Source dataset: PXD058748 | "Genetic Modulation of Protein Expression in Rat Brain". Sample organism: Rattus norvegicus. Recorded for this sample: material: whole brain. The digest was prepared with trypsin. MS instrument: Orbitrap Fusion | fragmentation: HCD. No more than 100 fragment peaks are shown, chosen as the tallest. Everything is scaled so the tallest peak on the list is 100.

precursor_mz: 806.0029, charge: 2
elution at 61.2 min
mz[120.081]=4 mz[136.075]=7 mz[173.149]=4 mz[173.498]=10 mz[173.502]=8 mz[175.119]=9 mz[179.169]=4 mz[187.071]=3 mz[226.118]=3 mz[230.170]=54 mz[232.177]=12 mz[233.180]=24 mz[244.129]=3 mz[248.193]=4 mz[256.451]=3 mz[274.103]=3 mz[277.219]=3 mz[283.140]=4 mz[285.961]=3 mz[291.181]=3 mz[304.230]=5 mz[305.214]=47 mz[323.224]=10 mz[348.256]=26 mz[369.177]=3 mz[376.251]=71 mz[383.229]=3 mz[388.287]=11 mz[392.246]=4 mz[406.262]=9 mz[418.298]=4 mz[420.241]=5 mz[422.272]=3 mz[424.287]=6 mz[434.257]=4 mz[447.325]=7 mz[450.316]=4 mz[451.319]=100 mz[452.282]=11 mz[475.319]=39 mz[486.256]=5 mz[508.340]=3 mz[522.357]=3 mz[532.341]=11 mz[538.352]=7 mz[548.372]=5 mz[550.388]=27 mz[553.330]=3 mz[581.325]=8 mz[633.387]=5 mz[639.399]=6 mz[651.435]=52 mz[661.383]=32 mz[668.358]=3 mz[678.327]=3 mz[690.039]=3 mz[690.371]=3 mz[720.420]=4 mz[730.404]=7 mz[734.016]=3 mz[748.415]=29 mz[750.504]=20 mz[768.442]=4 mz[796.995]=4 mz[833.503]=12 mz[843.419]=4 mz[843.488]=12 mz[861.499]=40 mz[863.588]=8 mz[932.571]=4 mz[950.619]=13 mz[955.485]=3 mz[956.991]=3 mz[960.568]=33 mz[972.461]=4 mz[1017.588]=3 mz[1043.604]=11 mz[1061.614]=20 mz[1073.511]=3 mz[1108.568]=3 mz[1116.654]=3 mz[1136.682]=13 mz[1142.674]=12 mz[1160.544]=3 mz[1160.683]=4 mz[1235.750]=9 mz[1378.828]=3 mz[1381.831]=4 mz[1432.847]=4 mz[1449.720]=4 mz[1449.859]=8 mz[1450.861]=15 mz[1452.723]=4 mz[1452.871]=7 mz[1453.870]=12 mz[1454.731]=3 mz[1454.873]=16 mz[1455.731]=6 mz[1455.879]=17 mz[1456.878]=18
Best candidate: [TMTpro]-AVGESLVTVK[TMTpro], 99%
Chemical formula: C60[13C]14H129N13[15N]4O21
Calculated mass: 1609.9900 Da
Cleavages seen: 9 of 9
From protein: GRIP and coiled-coil domain-containing protein 2 (Gcc2, D3ZZL9)
Protein positions: 775-784
Precursor neutral mass: 1609.991 Da
Order taken from the database: none
What each peak is: int(GE) (187.071) | int(GES) (274.103) | tag ion (305.214) | a1+ (348.256) | b1+ (376.251) | a2+ (447.325) | y1+ (451.319) | b2+ (475.319) | b3+ (532.341) | y2+ (550.388) | a4+ (633.387) | y3+ (651.435) | b4+ (661.383) | a5+ (720.420) | b5-H2O+ (730.404) | b5+ (748.415) | y4+ (750.504) | parent-H2O++ (796.995) | a6+ (833.503) | b6-H2O+ (843.488) | b6+ (861.499) | y5+ (863.588) | a7+ (932.571) | y6+ (950.619) | b7+ (960.568) | b8-H2O+ (1043.604) | b8+ (1061.614) | y8+ (1136.682) | b9-H2O+ (1142.674) | b9+ (1160.683) | y9+ (1235.750)